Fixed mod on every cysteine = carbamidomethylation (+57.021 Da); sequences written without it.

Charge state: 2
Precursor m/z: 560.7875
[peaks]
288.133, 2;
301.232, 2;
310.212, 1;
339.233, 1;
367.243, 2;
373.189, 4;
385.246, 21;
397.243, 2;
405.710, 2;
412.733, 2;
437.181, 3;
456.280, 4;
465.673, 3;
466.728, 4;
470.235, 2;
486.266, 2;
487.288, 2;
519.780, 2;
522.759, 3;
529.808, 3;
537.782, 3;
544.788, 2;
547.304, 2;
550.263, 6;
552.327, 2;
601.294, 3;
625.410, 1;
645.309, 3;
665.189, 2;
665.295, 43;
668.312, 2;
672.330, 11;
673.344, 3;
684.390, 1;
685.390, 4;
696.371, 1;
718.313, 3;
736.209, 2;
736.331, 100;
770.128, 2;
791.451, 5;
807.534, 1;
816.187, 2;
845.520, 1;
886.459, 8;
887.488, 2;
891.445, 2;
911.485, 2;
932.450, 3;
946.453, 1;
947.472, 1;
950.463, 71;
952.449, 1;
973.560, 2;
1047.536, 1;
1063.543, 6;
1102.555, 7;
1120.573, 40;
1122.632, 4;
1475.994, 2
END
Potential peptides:
#1 GLK(+86.04)ADLM(+15.99)DR (90%)
Chemical formula: C46H81N13O17S
Monoisotopic mass: 1119.5594 Da
Precursor mass error: +0.9 ppm
Backbone bonds with an ion: 7 of 8
Protein: Heterogeneous nuclear ribonucleoprotein U (Hnrnpu, Q8VEK3)
Protein's organism: Mus musculus
Precursor neutral mass: 1119.560 Da
Residues whose order the peaks leave open: M7-D8
Marked peaks: b3 385.246 | y3 437.181 | b4 456.280 | y7-H2O(2+) 466.728 | y4-CH4SO 486.266 | y4 550.263 | y5-CH4SO 601.294 | y5 665.295 | y6-CH4SO 672.330 | b6 684.390 | y6-H2O 718.313 | y6 736.331 | y7-CH4SO 886.459 | y7-H2O 932.450 | b8 946.453 | y7 950.463 | y8 1063.543 | parent 1120.573

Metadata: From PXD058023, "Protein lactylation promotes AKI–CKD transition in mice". The sample analysed here came from Mus musculus. The sample: material: kidney. The proteins were cleaved with trypsin. The data come from timsTOF Pro. Fragments with a clear isotope pattern were recalculated as singly charged ions.